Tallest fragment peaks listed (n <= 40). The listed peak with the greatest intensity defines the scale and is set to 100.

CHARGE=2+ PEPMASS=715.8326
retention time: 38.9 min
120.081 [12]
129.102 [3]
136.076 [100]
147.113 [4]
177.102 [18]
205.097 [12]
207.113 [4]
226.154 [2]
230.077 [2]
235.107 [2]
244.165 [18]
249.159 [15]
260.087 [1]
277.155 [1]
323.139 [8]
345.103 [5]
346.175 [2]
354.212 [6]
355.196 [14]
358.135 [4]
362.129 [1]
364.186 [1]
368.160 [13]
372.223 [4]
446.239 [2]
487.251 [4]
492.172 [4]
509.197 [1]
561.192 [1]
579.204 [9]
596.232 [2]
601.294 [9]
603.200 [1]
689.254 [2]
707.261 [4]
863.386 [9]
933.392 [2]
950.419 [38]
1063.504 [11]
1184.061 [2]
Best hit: GFYISFDNDQPK [0.99]
PTMs: none | Chemical formula: C66H91N15O21 | Mass error: -0.5 ppm | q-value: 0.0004 | Neutral mass: 1429.651 Da
Peak annotations: Y immonium 136.08, y8 950.42, y2 244.17, a2 177.10, internal YI-CO 249.16, y3-NH3 355.20, b3 368.16, F immonium 120.08, b2 205.10, y9 1063.50, y7 863.39, y5 601.29, y3-H2O 354.21, internal DND 345.10, internal FDND 492.17, internal SF-CO 207.11, y1 147.11, y4 487.25, y3 372.22, internal NDQ 358.14, y1-H2O 129.10, y2-H2O 226.15, internal DN 230.08, internal SF 235.11, internal YIS-H2O 346.18, y8-NH3 933.39, internal YIS 364.19, internal YI 277.16

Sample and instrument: The peptides come from proteins digested with trypsin. Instrument of acquisition: Orbitrap Fusion.